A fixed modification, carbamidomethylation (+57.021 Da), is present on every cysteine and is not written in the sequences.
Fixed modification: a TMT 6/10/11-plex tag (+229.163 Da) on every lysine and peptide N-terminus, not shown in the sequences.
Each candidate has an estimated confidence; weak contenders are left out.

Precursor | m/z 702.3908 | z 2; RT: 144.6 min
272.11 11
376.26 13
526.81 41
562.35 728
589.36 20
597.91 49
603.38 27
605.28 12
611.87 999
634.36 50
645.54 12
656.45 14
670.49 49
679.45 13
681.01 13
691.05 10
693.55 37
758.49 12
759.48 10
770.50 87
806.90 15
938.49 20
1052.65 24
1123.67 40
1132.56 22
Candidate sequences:
- AIELNPANAVY	90%
Modified residues: only the fixed ones
Calculated mass: 1402.7659 Da
Intensity explained: 11%
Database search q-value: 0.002
Protein match: Small glutamine-rich tetratricopeptide repeat-containing protein alpha (SGTA, O43765)
Species: Homo sapiens
Precursor neutral mass: 1402.767 Da
Fragment matches:
y6 634.36
b4 656.45
prec-H2O++ 693.55
b5 770.50
b8 1052.65
b9 1123.67

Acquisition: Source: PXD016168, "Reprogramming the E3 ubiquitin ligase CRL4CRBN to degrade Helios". Organism of origin: Homo sapiens. Recorded for this sample: run type: fraction series; strain: Jurkat; material: cells; health: T-cell acute lymphoblastic leukemia cell line; time: 4 hours; tmt channels: vehicle (DMSO) x3, ALV1 1 µM, ALV2 1 µM; fraction: 8. Enzyme: trypsin. The fragmentation method was CID, and the measurements were made on Orbitrap Fusion Lumos. Fragments were measured at unit resolution, so match them within 0.5 m/z.